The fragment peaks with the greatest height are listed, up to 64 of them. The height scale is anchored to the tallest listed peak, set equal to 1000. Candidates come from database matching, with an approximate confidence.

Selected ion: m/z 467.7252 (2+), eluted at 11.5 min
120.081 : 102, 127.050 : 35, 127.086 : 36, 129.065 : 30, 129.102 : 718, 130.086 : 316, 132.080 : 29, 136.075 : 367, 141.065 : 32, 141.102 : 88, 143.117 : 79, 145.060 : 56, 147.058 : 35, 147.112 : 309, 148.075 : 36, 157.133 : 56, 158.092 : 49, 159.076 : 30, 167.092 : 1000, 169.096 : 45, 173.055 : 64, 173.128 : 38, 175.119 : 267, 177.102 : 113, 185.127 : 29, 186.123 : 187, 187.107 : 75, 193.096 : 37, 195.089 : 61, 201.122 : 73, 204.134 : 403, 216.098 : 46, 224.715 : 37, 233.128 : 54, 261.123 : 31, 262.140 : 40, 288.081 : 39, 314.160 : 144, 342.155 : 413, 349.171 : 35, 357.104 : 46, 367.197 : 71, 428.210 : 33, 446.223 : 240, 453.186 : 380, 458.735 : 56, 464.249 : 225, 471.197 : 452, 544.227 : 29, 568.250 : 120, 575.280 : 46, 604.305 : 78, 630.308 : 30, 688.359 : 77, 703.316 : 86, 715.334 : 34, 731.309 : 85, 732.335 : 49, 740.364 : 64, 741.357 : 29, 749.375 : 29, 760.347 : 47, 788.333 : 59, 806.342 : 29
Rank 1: H[Carbamidomethyl]FEPYGK
Confidence: tentative, 50%
Could also be: [Carbamidomethyl]-HFEPYGK (tentative, 40%)
Neutral mass: 933.436 Da
Ion assignments, taking the likeliest candidate:
immonium F	120.081
y1-18	129.102
y1-17	130.086
immonium Y	136.075
y1	147.112
a1	167.092
y2-18	186.123
y2-17	187.107
y2	204.134
internal-PY-28	233.128
internal-PY	261.123
a2	314.160
b2	342.155
y3	367.197
b3-18	453.186
y4	464.249
b3	471.197
b4	568.250
y5-18	575.280
a5	703.316
b5	731.309
y6	740.364
b6	788.333

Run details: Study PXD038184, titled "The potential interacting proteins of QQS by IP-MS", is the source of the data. Derived from Arabidopsis thaliana. Sample details: material: anthers; time: flower stage 12-15; extract: immunoprecipitate. Proteins were cut into peptides with trypsin. Fragment spectra were generated by HCD and measured on LTQ.